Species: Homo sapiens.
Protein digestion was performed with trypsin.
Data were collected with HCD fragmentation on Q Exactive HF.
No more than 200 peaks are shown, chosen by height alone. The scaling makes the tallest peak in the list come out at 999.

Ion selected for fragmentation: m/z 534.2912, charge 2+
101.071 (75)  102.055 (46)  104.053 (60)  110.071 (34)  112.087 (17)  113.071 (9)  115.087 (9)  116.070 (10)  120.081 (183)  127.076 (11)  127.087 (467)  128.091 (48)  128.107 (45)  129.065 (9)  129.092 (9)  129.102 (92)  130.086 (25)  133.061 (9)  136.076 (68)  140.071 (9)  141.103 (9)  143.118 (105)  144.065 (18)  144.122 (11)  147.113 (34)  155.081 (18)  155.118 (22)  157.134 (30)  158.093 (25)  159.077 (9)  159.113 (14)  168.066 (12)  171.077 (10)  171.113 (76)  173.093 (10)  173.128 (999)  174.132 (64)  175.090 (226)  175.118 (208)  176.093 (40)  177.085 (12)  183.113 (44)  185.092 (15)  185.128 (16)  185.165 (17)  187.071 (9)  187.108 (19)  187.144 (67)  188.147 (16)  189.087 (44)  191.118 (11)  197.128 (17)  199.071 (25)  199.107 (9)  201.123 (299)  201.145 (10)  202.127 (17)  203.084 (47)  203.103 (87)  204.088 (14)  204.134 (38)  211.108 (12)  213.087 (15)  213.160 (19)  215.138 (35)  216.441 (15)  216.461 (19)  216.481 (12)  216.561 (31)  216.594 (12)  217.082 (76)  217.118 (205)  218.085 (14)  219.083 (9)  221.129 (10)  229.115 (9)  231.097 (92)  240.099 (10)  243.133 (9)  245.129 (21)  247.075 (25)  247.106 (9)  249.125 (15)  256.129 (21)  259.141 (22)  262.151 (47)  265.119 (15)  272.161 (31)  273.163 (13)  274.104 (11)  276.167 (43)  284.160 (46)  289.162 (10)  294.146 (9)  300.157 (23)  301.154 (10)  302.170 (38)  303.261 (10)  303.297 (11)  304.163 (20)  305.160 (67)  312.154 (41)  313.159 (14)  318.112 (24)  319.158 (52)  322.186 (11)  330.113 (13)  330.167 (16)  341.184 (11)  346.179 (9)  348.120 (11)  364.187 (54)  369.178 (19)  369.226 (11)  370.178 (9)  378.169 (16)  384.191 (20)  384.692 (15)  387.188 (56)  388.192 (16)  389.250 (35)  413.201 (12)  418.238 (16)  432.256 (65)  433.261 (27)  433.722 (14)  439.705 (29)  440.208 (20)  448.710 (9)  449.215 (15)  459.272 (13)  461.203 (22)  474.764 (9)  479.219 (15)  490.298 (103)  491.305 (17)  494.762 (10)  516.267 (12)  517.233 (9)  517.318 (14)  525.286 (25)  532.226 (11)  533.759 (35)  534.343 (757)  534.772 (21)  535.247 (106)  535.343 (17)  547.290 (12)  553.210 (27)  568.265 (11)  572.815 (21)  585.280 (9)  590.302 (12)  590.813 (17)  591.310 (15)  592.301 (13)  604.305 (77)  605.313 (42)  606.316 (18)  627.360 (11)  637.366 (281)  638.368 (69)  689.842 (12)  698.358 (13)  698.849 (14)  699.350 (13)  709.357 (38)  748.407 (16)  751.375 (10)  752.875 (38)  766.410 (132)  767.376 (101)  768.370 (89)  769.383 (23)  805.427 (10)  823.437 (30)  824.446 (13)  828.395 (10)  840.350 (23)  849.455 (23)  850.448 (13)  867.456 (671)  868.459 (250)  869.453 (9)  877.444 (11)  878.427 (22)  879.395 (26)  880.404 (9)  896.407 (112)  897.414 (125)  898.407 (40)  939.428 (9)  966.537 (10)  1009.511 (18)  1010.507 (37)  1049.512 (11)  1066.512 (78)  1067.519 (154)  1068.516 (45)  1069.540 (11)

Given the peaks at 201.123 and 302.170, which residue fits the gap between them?
The residue mass of threonine (T) is 101.048, which matches the gap of 101.047.

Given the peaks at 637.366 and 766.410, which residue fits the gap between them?
The spacing of 129.044 matches glutamate (E), whose residue mass is 129.043.

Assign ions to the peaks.
102.055 is imm. E; 112.087 is imm. R-NH3; 120.081 is imm. F; 158.093 is y1-NH3; 173.128 is a2; 174.132 is a2 13C; 175.118 is y1; 183.113 is b2-H2O; 187.144 is internal-TI-CO; 188.147 is internal-TI-CO 13C; 197.128 is internal-TI-H2O; 201.123 is b2; 202.127 is b2 13C; 203.103 is internal-TE-CO; 213.087 is internal-TE-H2O; 215.138 is internal-TI; 221.129 is internal-FT-CO; 231.097 is internal-TE; 249.125 is internal-FT; 259.141 is y2-NH3; 276.167 is y2; 284.160 is b3-H2O; 302.170 is b3; 312.154 is internal-VTE-H2O; 313.159 is internal-VTE-H2O 13C; 330.167 is internal-VTE; 389.250 is y3; 413.201 is b4-H2O; 474.764 is y8-H2O(2+); 490.298 is y4; 491.305 is y4 13C; 525.286 is precursor-H2O(2+); 637.366 is y5; 638.368 is y5 13C; 766.410 is y6; 867.456 is y7; 868.459 is y7 13C

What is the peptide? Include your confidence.
TVTEFTITR
Match probability: 0.99
Alternative assignments: -

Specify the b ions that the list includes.
b2 and b3.

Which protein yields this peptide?
Tenascin-R (TNR, Q92752), residues 914 to 922.

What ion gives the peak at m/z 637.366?
That peak, m/z 637.366, is y5: the last 5 residues (FTITR), charge 1+.